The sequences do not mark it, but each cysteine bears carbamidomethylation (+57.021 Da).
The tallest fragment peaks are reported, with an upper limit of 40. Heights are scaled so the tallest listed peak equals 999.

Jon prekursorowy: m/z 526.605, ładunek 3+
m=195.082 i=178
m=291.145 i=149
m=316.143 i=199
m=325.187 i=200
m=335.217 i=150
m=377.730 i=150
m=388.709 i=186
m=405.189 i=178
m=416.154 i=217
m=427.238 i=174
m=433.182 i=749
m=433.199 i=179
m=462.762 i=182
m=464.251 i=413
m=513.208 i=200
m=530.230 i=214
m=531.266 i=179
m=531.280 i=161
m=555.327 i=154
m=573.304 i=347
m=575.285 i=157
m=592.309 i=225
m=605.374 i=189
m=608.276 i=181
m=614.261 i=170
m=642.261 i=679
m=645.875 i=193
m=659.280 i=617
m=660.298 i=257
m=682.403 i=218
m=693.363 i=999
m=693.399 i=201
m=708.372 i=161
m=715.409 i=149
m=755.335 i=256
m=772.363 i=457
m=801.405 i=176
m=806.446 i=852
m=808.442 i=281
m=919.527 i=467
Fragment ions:
* 405.189 = a5
* 416.154 = b5-17
* 433.182 = b5
* 464.251 = y4
* 513.208 = b6-17
* 530.230 = b6
* 575.285 = y5-17
* 592.309 = y5
* 642.261 = b7-17
* 659.280 = b7
* 693.363 = y6
* 755.335 = b8-17
* 772.363 = b8
* 806.446 = y7
* 919.527 = y8
Best match: FGGGNPELLTQMVSK
Certainty: 0.99
Mods: none | Theoretical neutral mass: 1576.7919 Da | Backbone bonds with an ion: 7 of 14 | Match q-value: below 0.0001 | Protein match: Trifunctional enzyme subunit alpha, mitochondrial (HADHA, P40939) | Organism: Homo sapiens | Measured neutral mass: 1576.793 Da | Stretches of unproven order: F1-N5, M12-K15

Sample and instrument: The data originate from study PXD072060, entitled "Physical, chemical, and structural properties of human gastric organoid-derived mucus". The study's record names Homo sapiens and Sus scrofa domesticus. Protease used: trypsin. Instrument: Bruker Daltonics timsTOF series.